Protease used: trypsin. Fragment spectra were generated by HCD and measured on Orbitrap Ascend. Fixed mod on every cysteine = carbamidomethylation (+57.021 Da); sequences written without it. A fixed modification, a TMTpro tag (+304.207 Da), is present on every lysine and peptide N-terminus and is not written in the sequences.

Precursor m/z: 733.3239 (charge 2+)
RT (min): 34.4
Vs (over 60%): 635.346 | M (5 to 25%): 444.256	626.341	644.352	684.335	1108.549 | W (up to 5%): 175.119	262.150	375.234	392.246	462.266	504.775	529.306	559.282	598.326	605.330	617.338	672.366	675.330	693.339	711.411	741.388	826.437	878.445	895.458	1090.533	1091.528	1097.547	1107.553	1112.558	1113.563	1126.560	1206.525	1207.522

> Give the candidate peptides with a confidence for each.
SHS[+79.9663]LDS[+79.9663]LSR (0.99)

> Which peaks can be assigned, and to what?
- 175.119: y1
- 262.150: y2
- 375.234: y3
- 392.246: b1
- 529.306: b2
- 444.256: y4-H3PO4
- 559.282: y5-H3PO4
- 672.366: y6-H3PO4
- 598.326: b3-H3PO4
- 711.411: b4-H3PO4
- 826.437: b5-H3PO4
- 684.335: p-H3PO4(2+)